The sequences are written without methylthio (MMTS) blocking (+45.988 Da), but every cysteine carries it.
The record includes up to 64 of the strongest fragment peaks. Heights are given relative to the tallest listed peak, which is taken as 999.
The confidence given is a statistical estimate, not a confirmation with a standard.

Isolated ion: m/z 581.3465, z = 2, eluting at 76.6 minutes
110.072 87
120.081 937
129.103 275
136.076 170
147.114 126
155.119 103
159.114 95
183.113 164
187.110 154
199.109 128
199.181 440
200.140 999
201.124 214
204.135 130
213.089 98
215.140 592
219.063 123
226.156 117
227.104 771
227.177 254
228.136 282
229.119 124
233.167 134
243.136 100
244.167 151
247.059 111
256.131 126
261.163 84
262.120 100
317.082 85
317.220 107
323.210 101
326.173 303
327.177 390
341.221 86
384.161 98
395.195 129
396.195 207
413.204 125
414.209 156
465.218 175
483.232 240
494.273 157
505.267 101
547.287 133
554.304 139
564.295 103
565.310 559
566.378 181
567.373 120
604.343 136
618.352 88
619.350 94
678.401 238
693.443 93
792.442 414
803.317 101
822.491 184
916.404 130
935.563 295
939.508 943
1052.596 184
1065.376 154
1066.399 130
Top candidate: NIIEYVLIGK 99%
Modifications: none | Molecular formula: C55H92N12O15 | Matched intensity: 17% | Cleavages seen: 5 of 9 | Observed mass: 1160.678 Da | Order not fixed by the main ion series: N1-I2, E4-L7
Peak identities: 129.103: y1-H2O, 136.076: imm. Y, 147.114: y1, 187.110: y2-NH3, 200.140: a2, 204.135: y2, 228.136: b2, 317.220: y3, 323.210: b3-H2O, 341.221: b3

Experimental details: Origin (species): Saccharomyces cerevisiae. Proteins were cut into peptides with trypsin.